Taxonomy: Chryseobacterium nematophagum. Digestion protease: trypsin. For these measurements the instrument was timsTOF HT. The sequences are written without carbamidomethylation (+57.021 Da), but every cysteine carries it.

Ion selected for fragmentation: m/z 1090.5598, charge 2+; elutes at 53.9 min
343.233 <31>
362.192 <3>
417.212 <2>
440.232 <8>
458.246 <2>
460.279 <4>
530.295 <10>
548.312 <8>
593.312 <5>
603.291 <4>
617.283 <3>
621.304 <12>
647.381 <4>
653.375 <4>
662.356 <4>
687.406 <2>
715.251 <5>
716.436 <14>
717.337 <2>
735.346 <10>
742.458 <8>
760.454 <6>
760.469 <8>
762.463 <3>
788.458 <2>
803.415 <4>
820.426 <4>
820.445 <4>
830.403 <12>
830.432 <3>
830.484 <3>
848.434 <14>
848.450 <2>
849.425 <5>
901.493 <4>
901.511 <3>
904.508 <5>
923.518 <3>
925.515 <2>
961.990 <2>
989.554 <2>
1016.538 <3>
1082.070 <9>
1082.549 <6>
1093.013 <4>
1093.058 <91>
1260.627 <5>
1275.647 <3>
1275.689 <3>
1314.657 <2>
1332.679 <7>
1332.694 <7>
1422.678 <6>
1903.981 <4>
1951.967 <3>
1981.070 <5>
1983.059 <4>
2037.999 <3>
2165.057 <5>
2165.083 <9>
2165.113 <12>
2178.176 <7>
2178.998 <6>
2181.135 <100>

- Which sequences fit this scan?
    AWSLYNIGADTSANPYIPVK: confident, 99%

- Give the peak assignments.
  343.233 y3+; 848.434 b7+; 716.436 y6+; 621.304 b5+; 735.346 b6+; 440.232 b4-H2O+; 1332.679 y13+; 593.312 a5+; 603.291 b5-H2O+; 830.484 y7+; 1275.647 y12+; 901.511 y8+; 830.432 b7-H2O+; 1314.657 y13-H2O+; 458.246 b4+; 717.337 b6-H2O+; 961.990 y18++

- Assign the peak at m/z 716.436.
  The ion y6+ gives the peak at m/z 716.436; it corresponds to the last 6 residues (PYIPVK), charge 1+.

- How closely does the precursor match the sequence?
  Computed m/z 1090.5548, giving +4.6 ppm error.

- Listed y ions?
  y3, y6, y7, y8, y12, y13 and y18.